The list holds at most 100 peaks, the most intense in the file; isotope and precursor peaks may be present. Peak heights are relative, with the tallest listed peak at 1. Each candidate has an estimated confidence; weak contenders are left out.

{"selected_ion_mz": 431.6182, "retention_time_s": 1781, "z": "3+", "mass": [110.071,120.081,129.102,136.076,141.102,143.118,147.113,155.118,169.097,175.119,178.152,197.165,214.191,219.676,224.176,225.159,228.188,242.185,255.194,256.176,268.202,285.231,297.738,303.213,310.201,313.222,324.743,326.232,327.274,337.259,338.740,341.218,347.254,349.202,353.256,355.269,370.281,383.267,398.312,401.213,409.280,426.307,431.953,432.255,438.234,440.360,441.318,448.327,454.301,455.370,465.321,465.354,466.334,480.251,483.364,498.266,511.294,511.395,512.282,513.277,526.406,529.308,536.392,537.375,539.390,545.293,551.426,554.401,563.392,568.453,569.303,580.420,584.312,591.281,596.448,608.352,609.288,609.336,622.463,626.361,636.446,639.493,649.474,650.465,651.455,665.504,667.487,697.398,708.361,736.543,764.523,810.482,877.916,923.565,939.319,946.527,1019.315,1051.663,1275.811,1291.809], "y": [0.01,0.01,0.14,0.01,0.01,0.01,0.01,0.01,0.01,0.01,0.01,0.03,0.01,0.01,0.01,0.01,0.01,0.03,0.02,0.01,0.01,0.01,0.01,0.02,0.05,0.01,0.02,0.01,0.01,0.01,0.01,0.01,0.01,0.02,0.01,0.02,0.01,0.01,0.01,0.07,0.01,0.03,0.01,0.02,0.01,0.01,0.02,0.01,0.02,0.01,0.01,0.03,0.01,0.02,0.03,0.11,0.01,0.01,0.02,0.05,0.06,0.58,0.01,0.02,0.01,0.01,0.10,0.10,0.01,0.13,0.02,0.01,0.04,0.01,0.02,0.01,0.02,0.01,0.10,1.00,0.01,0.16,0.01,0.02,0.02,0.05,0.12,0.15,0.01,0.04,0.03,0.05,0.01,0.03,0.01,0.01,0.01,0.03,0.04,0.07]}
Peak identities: y1-H2O (129.102) | AP-CO internal (141.102) | y1 (147.113) | AP internal (169.097) | a2 (214.191) | b2-H2O (224.176) | b2-NH3 (225.159) | b2 (242.185) | y2 (303.213) | y6 2+ (349.202) | b3-NH3 (353.256) | IKI internal (355.269) | b3 (370.281) | KIIA internal (426.307) | a4 (455.370) | b4-H2O (465.354) | b4-NH3 (466.334) | b4 (483.364) | y4-H2O (511.294) | y4-NH3 (512.282) | y4 (529.308) | a5 (568.453) | b5 (596.448) | y5-H2O (608.352) | y5-NH3 (609.336) | y5 (626.361) | a6 (639.493) | b6-H2O (649.474) | b6-NH3 (650.465) | b6 (667.487) | y6 (697.398) | y7 (810.482) | y8 (923.565) | y9 (1051.663)
Ranked matches:
* KIKIIAPPERK | 99%
Formula: C60H109N17O14 | Theoretical neutral mass: 1291.8340 Da | Precursor error: -0.9 ppm | Intensity explained: 65% | Backbone bonds with an ion: 8 of 10 | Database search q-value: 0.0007 | Residues the ladder does not order: K1-I2, P8-E9
Probable second peptide in the scan: RVQEAVESM[Oxidation]VK, charge 3, m/z 431.23; its peaks: b2 (256.176) | y4 (480.251) | b4 (513.277) | b5 (584.312) | y5 (609.288) | y6 (708.361)

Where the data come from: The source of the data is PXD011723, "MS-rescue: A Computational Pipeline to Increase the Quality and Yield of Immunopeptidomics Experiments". Organism(s): Homo sapiens. Digestion enzyme: none used. The instrument in this experiment was Orbitrap Fusion Lumos.